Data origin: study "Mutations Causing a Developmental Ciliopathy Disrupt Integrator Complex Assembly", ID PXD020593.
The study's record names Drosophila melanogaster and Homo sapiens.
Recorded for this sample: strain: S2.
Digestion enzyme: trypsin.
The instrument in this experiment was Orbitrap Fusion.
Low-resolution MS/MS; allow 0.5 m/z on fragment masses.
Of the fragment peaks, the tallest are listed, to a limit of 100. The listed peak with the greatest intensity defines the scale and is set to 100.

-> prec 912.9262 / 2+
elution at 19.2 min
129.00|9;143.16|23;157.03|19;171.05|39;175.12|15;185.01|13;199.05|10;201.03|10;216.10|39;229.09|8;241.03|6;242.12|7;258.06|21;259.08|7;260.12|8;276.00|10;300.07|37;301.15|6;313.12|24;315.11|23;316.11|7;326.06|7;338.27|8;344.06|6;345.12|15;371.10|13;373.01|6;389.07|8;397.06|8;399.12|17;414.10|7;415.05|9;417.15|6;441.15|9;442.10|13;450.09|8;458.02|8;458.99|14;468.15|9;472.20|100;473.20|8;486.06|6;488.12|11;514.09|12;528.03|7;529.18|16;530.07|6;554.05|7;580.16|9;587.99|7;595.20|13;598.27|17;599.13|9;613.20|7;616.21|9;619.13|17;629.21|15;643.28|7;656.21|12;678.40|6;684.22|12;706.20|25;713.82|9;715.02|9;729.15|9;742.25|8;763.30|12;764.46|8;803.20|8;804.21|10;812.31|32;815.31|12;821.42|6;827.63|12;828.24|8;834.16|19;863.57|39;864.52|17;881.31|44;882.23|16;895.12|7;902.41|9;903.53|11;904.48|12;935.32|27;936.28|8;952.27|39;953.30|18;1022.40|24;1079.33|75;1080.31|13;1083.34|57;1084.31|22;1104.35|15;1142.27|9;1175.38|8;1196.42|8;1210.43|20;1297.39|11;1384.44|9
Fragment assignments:
157.03	y1-H2O
171.05	b2
175.12	y1
300.07	b3
338.27	y2
371.10	a4
399.12	b4
486.06	a5
514.09	b5
595.20	y4
629.21	b6
656.21	y11²⁺
713.82	y12²⁺
742.25	b7
763.30	y13²⁺
881.31	y7
882.23	y7 M+1
935.32	y8-NH3
936.28	y8-NH3 M+1
952.27	y8
953.30	y8 M+1
1083.34	y9
1084.31	y9 M+1
1196.42	y10
Peptide: AVEVDDIMAGNDEKYR
P(correct): 0.99
Other possibilities: none
PTMs: none; Formula: C76H121N21O29S; Calculated monoisotopic mass: 1823.8360 Da; Precursor error: +1.0 ppm; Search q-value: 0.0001; Taxon: Drosophila melanogaster; Neutral mass: 1823.838 Da; Order not fixed by the main ion series: A1-V2, G10-D12, E13-K14